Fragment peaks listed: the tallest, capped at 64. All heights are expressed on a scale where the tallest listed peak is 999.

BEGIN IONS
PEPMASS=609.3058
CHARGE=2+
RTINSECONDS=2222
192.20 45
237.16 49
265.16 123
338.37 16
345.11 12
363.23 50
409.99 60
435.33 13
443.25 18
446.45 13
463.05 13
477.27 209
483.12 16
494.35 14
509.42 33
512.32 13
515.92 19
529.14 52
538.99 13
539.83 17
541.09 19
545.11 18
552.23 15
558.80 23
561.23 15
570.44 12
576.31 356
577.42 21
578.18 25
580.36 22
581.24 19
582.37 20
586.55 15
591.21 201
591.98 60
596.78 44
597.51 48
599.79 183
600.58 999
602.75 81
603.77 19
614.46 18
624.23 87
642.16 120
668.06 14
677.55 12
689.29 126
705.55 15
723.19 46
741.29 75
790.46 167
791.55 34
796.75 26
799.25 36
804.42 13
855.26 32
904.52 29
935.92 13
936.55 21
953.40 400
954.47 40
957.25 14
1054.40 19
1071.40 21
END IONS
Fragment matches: 237.16 -> a2; 265.16 -> b2; 363.23 -> y3; 409.99 -> b3-H2O; 477.27 -> y4; 529.14 -> b4; 576.31 -> y5; 577.42 -> y5 13C; 600.58 -> prec-H2O²⁺; 624.23 -> b5-H2O; 642.16 -> b5; 689.29 -> y6; 741.29 -> b6; 790.46 -> y7; 791.55 -> y7 13C; 855.26 -> b7; 936.55 -> y8-NH3; 953.40 -> y8; 954.47 -> y8 13C; 1071.40 -> b9
Rank 1: YTYTLVNSEK
Conf.: 0.99
Monoisotopic mass: 1216.5976 Da
Matched intensity: 69%
Cleavages seen: 7 of 9
Observed mass: 1216.597 Da
Stretches of unproven order: Y1-T2, S8-E9

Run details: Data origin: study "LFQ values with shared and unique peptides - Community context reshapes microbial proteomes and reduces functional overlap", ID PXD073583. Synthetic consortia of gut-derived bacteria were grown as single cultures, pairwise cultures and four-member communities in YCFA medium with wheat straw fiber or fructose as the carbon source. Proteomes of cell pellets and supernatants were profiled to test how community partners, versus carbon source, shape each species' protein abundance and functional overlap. Conditions of this sample: medium: YCFA medium. Cleaved with trypsin. The peptide ions were fragmented by CID. Fragment masses are of low resolution, good to about 0.5 m/z.